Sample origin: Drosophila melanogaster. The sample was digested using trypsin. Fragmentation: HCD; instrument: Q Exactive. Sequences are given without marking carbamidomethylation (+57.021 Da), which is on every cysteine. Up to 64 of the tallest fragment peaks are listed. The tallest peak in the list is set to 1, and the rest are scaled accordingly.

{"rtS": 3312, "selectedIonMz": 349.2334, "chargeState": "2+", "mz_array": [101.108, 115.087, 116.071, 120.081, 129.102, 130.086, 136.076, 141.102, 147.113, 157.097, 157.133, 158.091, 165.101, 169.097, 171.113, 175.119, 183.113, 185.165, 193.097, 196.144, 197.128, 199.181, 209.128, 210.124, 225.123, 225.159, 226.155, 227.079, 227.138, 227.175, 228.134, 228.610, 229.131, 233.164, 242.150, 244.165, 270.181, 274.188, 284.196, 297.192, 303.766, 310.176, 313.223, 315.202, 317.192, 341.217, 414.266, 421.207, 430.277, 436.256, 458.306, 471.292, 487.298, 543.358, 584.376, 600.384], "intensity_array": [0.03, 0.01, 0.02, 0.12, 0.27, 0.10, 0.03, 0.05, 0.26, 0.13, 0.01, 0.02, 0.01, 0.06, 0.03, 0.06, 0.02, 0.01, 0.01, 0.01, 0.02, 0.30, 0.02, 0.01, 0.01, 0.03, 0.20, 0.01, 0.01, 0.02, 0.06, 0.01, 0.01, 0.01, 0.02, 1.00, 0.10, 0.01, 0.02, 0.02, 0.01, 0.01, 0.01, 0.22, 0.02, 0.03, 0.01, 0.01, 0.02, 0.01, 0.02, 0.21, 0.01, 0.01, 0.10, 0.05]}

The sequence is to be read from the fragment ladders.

The uncharged mass of the precursor at m/z 349.2334 (2+) is 696.452 Da.

We read the y series from the C-terminus, starting from water plus a proton (19.018):
y1 147.113: +128.095 = K
y2 244.165: +97.052 = P
y3 315.202: +71.037 = A
y4 414.266: +99.064 = V
y5 471.292: +57.026 = G
y6 584.376: +113.084 = L/I
How far from the last y ion to MH+? 113.08 = L/I

b fragments, read from the N-terminus, starting with one proton (1.007):
b2 227.175: +226.168 = maybe L/I + L/I
b3 284.196: +57.021 = G

The assignment is ILGVAPK, and calculation gives its mass as 696.453 Da. The steps do not tell L from I, so the letters chosen there are not shown by the ladders.

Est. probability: 0.99
Explained peaks:
101.11 K immonium
129.10 y1-H2O
130.09 y1-NH3
141.10 internal AP-CO
147.11 y1
157.10 internal GV
169.10 internal AP
171.11 internal LG
199.18 a2
226.16 y2-H2O
227.14 y2-NH3
227.18 b2
228.13 internal GVA
244.17 y2
270.18 internal LGV
284.20 b3
297.19 y3-H2O
315.20 y3
341.22 internal LGVA
414.27 y4
471.29 y5
584.38 y6